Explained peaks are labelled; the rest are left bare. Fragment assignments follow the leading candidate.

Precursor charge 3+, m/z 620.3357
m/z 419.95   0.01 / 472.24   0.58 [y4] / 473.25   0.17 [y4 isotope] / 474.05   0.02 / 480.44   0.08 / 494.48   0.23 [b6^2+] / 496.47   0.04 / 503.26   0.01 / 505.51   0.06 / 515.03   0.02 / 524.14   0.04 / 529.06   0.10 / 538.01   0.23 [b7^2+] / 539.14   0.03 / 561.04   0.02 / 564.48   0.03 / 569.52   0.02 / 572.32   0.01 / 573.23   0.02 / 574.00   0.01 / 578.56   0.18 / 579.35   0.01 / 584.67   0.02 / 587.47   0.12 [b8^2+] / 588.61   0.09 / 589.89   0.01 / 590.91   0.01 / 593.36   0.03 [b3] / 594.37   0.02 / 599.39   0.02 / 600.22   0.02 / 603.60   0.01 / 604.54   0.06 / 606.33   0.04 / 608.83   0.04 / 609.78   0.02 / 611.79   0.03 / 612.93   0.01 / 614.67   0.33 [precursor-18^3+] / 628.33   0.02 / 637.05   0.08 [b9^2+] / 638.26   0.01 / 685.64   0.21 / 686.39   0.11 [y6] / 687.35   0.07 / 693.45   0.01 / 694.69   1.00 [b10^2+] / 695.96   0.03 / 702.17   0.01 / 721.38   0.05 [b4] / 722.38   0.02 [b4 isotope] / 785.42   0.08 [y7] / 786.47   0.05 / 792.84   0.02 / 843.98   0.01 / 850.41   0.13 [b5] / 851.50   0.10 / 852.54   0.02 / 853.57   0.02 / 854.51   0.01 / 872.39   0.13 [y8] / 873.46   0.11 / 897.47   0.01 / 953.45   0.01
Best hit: (tmt)-TYVQEHSVVDPVTR [near certain]
Elemental formula: C79[13C]4H132N21[15N]O26; Monoisotopic mass: 1857.9788 Da; Precursor mass error: +3.5 ppm; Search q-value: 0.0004; Precursor neutral mass: 1857.985 Da; Residues whose order the peaks leave open: T1-V3, P11-R14

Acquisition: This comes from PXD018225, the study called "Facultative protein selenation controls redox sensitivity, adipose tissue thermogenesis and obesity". The sample analysed here came from Mus musculus. Proteins were cut into peptides with trypsin. Acquisition details: instrument LTQ Orbitrap Velos, fragmentation CID. The fragment scans are low resolution (about ±0.5 m/z).